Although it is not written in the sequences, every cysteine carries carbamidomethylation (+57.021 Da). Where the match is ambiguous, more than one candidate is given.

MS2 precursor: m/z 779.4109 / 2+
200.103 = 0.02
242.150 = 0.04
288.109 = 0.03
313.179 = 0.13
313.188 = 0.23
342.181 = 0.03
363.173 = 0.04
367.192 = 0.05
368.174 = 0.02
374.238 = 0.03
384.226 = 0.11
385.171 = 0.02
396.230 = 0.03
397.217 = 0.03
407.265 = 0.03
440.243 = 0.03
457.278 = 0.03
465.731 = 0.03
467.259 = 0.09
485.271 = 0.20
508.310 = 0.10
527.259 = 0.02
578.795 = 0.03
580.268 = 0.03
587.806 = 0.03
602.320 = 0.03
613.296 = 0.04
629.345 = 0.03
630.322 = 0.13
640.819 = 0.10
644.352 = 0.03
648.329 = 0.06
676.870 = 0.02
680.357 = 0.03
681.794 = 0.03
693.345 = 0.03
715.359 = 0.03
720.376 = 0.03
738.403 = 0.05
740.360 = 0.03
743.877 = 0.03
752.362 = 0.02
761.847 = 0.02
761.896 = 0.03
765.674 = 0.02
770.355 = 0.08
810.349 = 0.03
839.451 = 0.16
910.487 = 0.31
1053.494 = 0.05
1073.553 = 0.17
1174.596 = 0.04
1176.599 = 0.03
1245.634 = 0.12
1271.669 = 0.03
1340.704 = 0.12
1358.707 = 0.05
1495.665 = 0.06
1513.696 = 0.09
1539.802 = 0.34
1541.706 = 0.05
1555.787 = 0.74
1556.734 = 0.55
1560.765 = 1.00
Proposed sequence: AQLATYATTETLFK (confidence 0.99)
PTMs: none
Molecular formula: C71H112N16O23
Explained intensity: 34%
Bonds covered: 9 of 13
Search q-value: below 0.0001
Protein: Outer membrane protein-like protein (Amuc_1061, B2UR02)
Position in protein: 264-277
Species: Akkermansia muciniphila
Measured neutral mass: 1556.807 Da
Order not fixed by the main ion series: A1-Q2, T9-E10, L12-K14
Fragment ions: 200.103 [b2], 313.188 [b3], 367.192 [b4-NH3], 384.226 [b4], 407.265 [y3], 457.278 [a5], 467.259 [b5-H2O], 485.271 [b5], 508.310 [y4], 578.795 [y10-H2O²⁺], 587.806 [y10²⁺], 630.322 [b6-H2O], 648.329 [b6], 738.403 [y6], 839.451 [y7], 910.487 [y8], 1073.553 [y9], 1174.596 [y10], 1245.634 [y11], 1340.704 [y12-H2O], 1358.707 [y12]

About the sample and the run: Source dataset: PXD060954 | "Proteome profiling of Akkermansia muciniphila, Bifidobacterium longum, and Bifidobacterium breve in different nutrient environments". Species of origin: Akkermansia muciniphila ATCC BAA-835. Sample details: strain: ATCC BAA-835; treatment: monoculture; medium: BHI base medium; material: cell pellet; time: 24 h. Digestion was done with trypsin. Instrument of acquisition: timsTOF Pro.